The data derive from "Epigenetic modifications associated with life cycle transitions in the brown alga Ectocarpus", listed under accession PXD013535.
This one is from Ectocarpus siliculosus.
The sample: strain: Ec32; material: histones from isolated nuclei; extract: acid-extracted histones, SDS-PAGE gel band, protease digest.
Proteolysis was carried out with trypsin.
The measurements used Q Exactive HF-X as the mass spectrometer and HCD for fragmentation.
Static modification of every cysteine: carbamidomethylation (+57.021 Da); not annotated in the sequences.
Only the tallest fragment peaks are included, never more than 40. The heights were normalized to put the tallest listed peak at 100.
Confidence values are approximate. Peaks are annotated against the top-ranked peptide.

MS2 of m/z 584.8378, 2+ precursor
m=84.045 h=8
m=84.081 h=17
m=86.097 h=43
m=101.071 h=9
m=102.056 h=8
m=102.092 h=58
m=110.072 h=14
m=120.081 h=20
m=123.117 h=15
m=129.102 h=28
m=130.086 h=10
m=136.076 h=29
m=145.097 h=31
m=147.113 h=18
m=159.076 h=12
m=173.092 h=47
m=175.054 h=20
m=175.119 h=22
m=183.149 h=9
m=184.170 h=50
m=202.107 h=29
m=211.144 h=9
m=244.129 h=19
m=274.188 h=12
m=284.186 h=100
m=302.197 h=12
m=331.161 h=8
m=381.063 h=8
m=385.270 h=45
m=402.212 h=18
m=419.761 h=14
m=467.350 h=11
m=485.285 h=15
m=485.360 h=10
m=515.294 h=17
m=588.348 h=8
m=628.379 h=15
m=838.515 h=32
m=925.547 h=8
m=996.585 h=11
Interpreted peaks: immonium L/I 86.097; a2 145.097; b2 173.092; y1 175.119; b3 244.129; b4 331.161; y8^2+ 419.761; y5 515.294; y6 628.379; y8 838.515; y9 925.547; y10 996.585
Shortlist:
#1 TAASPLLATPAR [firm, 99%]
Monoisotopic mass: 1167.6612 Da | Precursor mass error: -0.1 ppm | Backbone bonds with an ion: 6 of 11 | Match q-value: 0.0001 | Protein: Uncharacterized protein (Esi_0306_0006, D7FWH3) | Protein positions: 23-34 | Protein's organism: Ectocarpus siliculosus | Observed mass: 1167.661 Da